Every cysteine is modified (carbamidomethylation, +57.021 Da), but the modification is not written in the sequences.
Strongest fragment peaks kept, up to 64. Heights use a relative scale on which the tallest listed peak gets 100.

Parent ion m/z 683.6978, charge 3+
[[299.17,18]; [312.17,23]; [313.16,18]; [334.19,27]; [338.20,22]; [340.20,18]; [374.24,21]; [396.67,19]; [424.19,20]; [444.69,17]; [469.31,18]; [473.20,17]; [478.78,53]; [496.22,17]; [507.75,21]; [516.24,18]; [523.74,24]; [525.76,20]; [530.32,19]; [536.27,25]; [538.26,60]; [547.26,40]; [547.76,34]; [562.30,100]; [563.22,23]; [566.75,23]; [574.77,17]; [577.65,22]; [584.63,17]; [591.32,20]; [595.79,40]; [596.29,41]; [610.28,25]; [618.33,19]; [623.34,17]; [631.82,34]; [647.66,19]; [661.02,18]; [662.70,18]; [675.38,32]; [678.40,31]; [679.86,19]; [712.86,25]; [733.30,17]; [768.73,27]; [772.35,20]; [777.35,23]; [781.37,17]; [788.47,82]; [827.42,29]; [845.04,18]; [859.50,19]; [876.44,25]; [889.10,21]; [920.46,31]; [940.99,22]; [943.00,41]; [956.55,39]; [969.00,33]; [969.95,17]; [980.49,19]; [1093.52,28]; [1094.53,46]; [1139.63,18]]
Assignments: b3 (299.17); y6²⁺ (338.20); y3 (374.24); y9²⁺ (478.78); b10-H2O²⁺ (538.26); b10²⁺ (547.26); y5 (562.30); b11²⁺ (595.79); b11²⁺ 13C (596.29); y6 (675.38); y7 (788.47); y8 (859.50); y9 (956.55); b10 (1093.52); y11-H2O (1139.63)
Assignment: IGQVVEHESNPAILGMINK [about even]; else LGQVVEHESNPAILGMINK [about even]
The I/L forms fit the peaks equally well.
Observed mass: 2048.072 Da

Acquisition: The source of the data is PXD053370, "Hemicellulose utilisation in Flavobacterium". Material from Flavobacterium sp. F52 was analysed. Sample conditions: strain: DSM2064 (UW101); material: whole cells; medium: minimal A medium with glucose. The sample was digested using trypsin. Instrument for these spectra: Orbitrap Fusion.